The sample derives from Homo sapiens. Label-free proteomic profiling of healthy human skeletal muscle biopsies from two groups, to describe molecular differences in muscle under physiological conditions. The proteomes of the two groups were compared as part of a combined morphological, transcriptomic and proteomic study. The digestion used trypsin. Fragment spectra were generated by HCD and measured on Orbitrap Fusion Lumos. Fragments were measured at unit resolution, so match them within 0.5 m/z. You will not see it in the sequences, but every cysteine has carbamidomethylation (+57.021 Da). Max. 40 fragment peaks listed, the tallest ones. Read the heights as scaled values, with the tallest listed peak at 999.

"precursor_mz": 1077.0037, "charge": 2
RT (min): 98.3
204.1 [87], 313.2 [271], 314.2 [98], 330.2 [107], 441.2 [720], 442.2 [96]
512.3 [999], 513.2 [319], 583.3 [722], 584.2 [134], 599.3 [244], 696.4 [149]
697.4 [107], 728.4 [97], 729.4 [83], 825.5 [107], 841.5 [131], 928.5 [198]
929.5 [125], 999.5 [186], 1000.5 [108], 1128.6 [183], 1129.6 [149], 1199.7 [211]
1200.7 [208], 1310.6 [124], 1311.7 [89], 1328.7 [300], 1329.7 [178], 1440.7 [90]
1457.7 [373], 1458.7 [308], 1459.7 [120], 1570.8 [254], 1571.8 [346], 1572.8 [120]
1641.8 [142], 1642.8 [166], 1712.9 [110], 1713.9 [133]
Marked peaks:
204.1 y2 +GK
599.3 y5 +HEE
728.4 y6 +E
841.5 y7 +L
928.5 y8 +S
999.5 y9 +A
1128.6 y10 +E
1199.7 y11 +A
1328.7 y12 +E
1457.7 y13 +E
1570.8 y14 +L
1641.8 y15 +A
1712.9 y16 +A
330.2 b3 +SEL
441.2 b4 +Q(-nh3)
512.3 b5 +A
583.3 b6 +A
696.4 b7 +L
825.5 b8 +E
1310.6 y12-H2O
1440.7 y13-NH3
313.2 b3-NH3
442.2 b4 isotope
513.2 b5 isotope
584.2 b6 isotope
929.5 y8 isotope
1000.5 y9 isotope
1129.6 y10 isotope
1311.7 y12-H2O isotope
1329.7 y12 isotope
1458.7 y13 isotope
1642.8 y15 isotope
1713.9 y16 isotope
Call: SELQ(-nh3)AALEEAEASLEHEEGK
Reliability: 0.70
Competing matches: none found
Measured neutral mass: 2151.993 Da